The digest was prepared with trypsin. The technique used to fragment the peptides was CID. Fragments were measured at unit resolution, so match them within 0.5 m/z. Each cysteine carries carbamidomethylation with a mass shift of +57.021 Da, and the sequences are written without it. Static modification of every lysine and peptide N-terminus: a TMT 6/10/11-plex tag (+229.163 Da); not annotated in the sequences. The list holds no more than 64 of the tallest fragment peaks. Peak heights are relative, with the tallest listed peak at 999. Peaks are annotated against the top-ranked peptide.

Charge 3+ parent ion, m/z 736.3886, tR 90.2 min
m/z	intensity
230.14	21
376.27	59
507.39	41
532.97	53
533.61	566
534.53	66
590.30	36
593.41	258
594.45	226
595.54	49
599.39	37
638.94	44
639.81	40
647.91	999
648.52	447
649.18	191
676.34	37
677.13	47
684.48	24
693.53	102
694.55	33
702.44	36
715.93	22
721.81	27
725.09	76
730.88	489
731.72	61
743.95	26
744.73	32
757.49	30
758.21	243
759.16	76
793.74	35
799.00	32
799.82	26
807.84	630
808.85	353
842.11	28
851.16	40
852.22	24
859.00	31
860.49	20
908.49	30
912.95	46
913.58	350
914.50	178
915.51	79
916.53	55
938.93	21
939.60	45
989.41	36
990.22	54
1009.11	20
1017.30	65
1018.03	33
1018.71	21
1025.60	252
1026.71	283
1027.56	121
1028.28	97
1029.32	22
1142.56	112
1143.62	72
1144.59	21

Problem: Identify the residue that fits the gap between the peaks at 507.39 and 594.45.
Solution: For a gap of 87.06, the match is serine (S), with residue mass 87.03.

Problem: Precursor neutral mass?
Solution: Take the m/z, subtract 1.00728, multiply what remains by 3, and you get 2206.144 Da.

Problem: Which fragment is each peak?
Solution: 376.27 is y1; 507.39 is y2; 594.45 is y3; 693.53 is y4; 913.58 is y6; 1142.56 is y8; 593.41 is b3; 533.61 is b5^2; 647.91 is b7^2; 758.21 is b9^2; 851.16 is b11^2; 807.84 is b10^2 or y10^2; 595.54 is y3 isotope; 694.55 is y4 isotope; 914.50 is y6 isotope; 1143.62 is y8 isotope

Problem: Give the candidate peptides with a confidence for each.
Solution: TFDKDNDGYVSMK
Conf.: 0.99